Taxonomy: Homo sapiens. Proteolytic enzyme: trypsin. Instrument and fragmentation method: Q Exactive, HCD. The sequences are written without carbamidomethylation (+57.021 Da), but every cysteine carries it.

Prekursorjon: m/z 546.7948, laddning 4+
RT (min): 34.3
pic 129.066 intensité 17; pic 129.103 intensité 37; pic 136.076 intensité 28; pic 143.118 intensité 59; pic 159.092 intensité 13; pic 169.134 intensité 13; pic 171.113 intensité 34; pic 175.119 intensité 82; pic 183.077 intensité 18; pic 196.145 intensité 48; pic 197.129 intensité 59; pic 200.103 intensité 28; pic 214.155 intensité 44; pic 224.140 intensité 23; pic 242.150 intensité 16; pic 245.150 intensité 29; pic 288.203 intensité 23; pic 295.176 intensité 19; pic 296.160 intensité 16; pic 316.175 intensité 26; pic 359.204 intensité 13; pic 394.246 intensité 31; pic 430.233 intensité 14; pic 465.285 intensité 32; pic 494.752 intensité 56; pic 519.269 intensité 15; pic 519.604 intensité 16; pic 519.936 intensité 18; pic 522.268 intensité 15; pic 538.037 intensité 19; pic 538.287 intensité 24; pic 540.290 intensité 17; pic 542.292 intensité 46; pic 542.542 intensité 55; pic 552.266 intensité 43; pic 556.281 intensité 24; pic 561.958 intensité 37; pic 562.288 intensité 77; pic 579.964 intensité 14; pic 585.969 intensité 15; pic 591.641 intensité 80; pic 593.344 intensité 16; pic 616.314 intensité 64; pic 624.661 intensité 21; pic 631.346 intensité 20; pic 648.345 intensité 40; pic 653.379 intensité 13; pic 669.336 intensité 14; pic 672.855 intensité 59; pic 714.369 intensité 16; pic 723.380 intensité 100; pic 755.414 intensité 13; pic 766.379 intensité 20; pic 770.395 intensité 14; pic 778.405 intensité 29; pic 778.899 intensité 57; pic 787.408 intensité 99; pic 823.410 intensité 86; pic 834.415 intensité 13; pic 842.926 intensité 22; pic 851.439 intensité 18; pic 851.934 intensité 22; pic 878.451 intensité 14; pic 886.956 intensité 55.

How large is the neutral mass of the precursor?
Evaluating 4 × (m/z − 1.00728) gives 2183.150 Da.

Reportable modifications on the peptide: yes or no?
Yes, specifically deamidation on N11.

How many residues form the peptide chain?
Peptide length = 18 residues.

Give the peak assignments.
136.08 immonium Y
143.12 int AV-28
171.11 int AV
175.12 y(1)
200.10 int AQ
214.16 a(2)
224.14 b(2)-18
242.15 b(2)
295.18 b(3)-18
296.16 b(3)-17
316.18 y(4)^2+
394.25 b(4)-18
430.23 y(6)^2+
465.29 b(5)-18
494.75 y(7)^2+
542.29 precursor-18^4+
542.54 precursor-17^4+
552.27 y(8)^2+
591.64 y(14)^3+
593.34 b(6)-18
616.31 y(9)^2+
624.66 y(15)^3+
631.35 y(4)
648.35 y(16)^3+
672.86 y(10)^2+
714.37 y(11)-18^2+
723.38 y(11)^2+
778.41 y(12)-18^2+
778.90 y(12)-17^2+
787.41 y(12)^2+
842.93 y(13)-17^2+
851.44 y(13)^2+
851.93 y(13)^2+ isotope
878.45 y(14)-17^2+
886.96 y(14)^2+

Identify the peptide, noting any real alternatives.
QLAVAQQTLKN[Deamidated]ELDRYHR
Estimated confidence: very high, 99%
Competing matches: none

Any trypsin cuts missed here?
Yes, 2; the enzyme did not cut after K10 and R15.

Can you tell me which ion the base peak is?
m/z 723.380: y(11)^2+, the last 11 residues (TLKNELDRYHR), charge 2+.

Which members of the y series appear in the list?
y1, y4, y6, y7, y8, y9, y10, y11, y12, y13, y14, y15 and y16.